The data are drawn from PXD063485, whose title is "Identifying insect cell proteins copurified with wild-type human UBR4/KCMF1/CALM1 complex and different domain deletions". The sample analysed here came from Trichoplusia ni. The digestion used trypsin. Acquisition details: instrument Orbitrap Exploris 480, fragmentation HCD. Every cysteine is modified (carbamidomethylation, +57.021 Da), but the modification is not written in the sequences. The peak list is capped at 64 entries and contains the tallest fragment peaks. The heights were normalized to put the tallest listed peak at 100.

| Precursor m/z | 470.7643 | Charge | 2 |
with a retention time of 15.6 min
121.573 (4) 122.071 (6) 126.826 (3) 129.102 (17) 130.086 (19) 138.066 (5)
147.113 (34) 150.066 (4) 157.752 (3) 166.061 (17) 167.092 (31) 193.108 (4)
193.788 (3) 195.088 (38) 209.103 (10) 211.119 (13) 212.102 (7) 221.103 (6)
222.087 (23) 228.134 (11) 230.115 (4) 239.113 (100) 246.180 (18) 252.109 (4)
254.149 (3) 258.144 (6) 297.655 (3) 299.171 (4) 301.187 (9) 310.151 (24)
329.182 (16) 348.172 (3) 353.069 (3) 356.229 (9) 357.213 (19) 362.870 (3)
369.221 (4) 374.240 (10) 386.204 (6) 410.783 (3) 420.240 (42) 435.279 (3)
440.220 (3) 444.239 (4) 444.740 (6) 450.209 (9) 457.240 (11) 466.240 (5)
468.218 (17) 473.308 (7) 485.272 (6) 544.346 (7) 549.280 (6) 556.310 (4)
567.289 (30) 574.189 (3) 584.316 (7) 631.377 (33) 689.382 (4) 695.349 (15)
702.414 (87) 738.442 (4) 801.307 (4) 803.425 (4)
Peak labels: 147.113: y1, 246.180: y2, 374.240: y3, 473.308: y4, 544.346: y5, 631.377: y6, 702.414: y7, 420.240: y8 2+, 239.113: b2, 310.151: b3, 468.218: b5, 567.289: b6, 695.349: b7, 129.102: y1-H2O, 130.086: y1-NH3, 356.229: y3-H2O, 357.213: y3-NH3, 221.103: b2-H2O, 450.209: b5-H2O, 549.280: b6-H2O, 211.119: a2, 209.103: int(HA), 212.102: int(ASA-H2O), 228.134: int(VQ), 230.115: int(ASA), 258.144: int(SAV), 299.171: int(AVQ), 329.182: int(ASAV), 386.204: int(SAVQ)
First choice: THASAVQVK - firm, 99%
Formula: C40H69N13O13; Calculated monoisotopic mass: 939.5138 Da; Precursor error: +0.3 ppm; Intensity explained: 70%; Backbone bonds with an ion: 8 of 8; Protein: Triple functional domain protein isoform X1 (LOC113504138, A0A7E5WN24); Order not shown by the fragments: none